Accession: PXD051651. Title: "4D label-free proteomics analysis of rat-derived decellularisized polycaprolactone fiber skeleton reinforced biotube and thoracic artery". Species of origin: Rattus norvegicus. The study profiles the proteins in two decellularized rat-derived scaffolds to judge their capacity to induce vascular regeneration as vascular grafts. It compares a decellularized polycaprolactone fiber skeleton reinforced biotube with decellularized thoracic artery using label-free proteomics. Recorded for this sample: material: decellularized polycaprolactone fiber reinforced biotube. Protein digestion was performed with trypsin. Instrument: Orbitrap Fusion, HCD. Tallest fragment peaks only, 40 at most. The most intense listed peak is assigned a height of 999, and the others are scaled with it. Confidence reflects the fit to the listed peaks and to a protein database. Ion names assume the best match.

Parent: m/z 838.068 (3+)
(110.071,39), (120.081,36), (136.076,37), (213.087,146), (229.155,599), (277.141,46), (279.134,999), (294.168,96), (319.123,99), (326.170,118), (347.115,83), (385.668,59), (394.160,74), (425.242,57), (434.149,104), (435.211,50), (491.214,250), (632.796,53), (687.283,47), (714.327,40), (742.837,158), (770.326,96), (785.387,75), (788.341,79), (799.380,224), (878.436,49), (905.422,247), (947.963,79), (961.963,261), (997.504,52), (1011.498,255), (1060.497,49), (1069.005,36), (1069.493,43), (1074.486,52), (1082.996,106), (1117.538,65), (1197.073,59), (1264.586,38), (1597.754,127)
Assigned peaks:
| m/z | ion |
|---|---|
| 279.13 | y2 |
| 394.16 | y3 |
| 491.21 | y4 |
| 294.17 | b2 |
| 1264.59 | b11 |
| 632.80 | b11++ |
| 714.33 | b12++ |
| 742.84 | b13++ |
| 1597.75 | b14 |
| 799.38 | b14++ |
| 905.42 | b16++ |
| 961.96 | b17++ |
| 1011.50 | b18++ |
| 1117.54 | b20++ |
| 277.14 | b2-NH3 |
| 213.09 | int. PD |
| 326.17 | int. LPD |
| 425.24 | int. PDLV |
| 110.07 | imm(H) |
| 120.08 | imm(F) |
| 136.08 | imm(Y) |
Best match: HRPGYGTGYFQYGLPDLVPDPY (probable)
Mods: none | Molecular formula: C119H162N28O33 | Intensity explained: 65% | Protein match: Protein-lysine 6-oxidase (Lox, P16636) | Location: 193-214 | Peptide ends: one end was not made by the enzyme